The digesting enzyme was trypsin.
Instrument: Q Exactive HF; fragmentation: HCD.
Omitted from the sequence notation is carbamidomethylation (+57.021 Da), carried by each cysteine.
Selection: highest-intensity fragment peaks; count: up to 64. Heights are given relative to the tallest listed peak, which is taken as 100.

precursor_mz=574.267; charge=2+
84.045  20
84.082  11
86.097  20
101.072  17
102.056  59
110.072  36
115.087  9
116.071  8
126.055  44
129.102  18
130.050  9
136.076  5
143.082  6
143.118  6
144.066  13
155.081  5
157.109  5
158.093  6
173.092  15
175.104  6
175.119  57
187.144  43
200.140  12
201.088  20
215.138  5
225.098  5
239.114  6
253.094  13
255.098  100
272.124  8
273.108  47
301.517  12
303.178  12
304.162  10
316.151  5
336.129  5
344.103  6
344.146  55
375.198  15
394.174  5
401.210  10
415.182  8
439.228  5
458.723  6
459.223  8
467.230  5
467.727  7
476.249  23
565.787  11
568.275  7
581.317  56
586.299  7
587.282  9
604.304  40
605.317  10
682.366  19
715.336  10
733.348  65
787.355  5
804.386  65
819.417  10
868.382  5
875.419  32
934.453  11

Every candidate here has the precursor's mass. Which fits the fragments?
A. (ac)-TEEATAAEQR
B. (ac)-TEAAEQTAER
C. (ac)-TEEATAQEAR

Candidate B.

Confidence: very high
Fragment annotation: immonium E-H2O at 84.045, immonium Q at 101.072, immonium E at 102.056, int. AA-CO at 115.087, a1 at 116.071, int. AA at 143.082, b1 at 144.066, int. TA-H2O at 155.081, y1-H2O at 157.109, y1-NH3 at 158.093, int. TA at 173.092, y1 at 175.119, int. EA at 201.088, b2-H2O at 255.098, int. EAA at 272.124, b2 at 273.108, y2 at 304.162, a3 at 316.151, b3 at 344.146, y3 at 375.198, b4 at 415.182, y4-NH3 at 459.223, y4 at 476.249, y5-H2O at 586.299, y5-NH3 at 587.282, y5 at 604.304, y6-H2O at 715.336, y6 at 733.348, y7-NH3 at 787.355, y7 at 804.386, y8 at 875.419